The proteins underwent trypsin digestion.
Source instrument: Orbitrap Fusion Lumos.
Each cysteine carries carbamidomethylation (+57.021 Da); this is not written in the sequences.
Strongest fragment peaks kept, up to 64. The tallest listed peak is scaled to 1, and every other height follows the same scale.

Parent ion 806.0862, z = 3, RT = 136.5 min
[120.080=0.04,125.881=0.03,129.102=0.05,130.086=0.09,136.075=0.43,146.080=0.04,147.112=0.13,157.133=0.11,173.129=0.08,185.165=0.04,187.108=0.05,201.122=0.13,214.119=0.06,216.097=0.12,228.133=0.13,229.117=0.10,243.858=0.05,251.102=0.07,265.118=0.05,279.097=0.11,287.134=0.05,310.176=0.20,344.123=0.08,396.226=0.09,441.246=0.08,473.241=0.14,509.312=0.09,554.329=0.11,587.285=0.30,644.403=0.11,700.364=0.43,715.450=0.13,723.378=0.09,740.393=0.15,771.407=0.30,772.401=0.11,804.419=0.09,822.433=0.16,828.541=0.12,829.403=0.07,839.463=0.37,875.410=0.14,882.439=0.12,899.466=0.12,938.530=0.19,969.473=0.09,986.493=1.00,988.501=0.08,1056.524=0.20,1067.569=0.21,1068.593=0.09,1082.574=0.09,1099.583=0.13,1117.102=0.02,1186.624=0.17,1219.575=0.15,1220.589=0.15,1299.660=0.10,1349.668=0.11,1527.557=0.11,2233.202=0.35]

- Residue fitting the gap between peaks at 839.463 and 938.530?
  Between the peaks lies a gap of 99.067, matching valine (V), for which the residue mass is 99.068.

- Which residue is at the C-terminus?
  Lysine, K.

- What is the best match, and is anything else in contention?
  1. VGGLNIGEVVEYSISQALNYYK (99%)

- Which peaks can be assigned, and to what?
  147.112 y1 +K | 310.176 y2 +Y | 473.241 y3 +Y | 587.285 y4 +N | 700.364 y5 +L | 771.407 y6 +A | 899.466 y7 +Q | 986.493 y8 +S | 1099.583 y9 +I | 1186.624 y10 +S | 1349.668 y11 +Y | 988.501 y17(2+) | 214.119 b3 +VGG | 441.246 b5 +LN | 554.329 b6 +I | 740.393 b8 +GE | 839.463 b9 +V | 938.530 b10 +V | 1067.569 b11 +E | 130.086 y1-17 | 882.439 y7-17 | 969.473 y8-17 | 723.378 b8-17 | 822.433 b9-17 | 1299.660 b13-18 | 129.102 a2 | 173.129 int SI-28 | 201.122 int SI | 216.097 int SQ | 228.133 int LN | 229.117 int EV | 251.102 int YS | 287.134 int SQA | 136.075 Y immonium

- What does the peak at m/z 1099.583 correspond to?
  At m/z 1099.583: y9, corresponding to the last 9 residues (ISQALNYYK), charge 1+.

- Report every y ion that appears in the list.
  y1, y2, y3, y4, y5, y6, y7, y8, y9, y10, y11 and y17.